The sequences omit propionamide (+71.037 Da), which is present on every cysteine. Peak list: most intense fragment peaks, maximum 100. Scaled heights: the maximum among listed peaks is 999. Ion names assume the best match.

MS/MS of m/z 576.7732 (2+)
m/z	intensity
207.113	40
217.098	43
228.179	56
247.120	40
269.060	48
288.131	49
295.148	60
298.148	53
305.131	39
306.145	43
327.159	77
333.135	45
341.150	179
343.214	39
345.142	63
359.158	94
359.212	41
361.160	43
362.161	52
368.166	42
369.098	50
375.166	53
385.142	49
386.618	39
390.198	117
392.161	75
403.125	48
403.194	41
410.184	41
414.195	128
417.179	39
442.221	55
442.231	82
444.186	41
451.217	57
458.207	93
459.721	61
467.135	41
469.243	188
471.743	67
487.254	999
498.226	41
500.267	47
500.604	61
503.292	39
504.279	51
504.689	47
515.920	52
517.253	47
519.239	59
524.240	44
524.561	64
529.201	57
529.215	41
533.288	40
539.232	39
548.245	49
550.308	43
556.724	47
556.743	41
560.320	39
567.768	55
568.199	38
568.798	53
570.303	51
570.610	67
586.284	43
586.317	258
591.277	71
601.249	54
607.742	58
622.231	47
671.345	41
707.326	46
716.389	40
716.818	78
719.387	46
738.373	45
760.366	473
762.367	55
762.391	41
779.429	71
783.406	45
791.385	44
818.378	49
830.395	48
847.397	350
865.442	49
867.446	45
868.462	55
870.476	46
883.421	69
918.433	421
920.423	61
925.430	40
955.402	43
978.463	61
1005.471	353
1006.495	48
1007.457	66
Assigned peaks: 390.20 [y4]; 487.25 [y5]; 586.32 [y6]; 760.37 [y7]; 847.40 [y8]; 918.43 [y9]; 459.72 [y9++]; 1005.47 [y10]; 306.15 [b3]; 469.24 [y5-H2O]; 217.10 [b2-H2O]; 288.13 [b3-H2O]; 375.17 [b4-H2O]; 207.11 [a2]; 567.77 [p-H2O++]; 458.21 [internal-SCVP]
Likeliest peptide: FSASCVPGADK (secure, 99%)
Explained intensity: 44% | Backbone bonds with an ion: 7 of 10 | Source protein: Lactotransferrin (LTF, P02788) | Species: Homo sapiens | Measured neutral mass: 1151.532 Da | Stretches of unproven order: G8-K11

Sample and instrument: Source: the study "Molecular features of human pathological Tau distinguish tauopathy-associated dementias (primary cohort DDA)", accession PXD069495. Derived from Homo sapiens. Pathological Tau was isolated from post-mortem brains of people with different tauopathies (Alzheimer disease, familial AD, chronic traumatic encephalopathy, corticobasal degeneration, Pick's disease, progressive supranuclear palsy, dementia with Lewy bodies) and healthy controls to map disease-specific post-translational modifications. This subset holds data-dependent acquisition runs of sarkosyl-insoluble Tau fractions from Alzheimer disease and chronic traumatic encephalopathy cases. The sample: material: cerebral cortex; clinical group: Alzheimer disease; extract: sarkosyl-insoluble fraction. Proteins were digested with trypsin. Spectra were acquired on timsTOF Pro.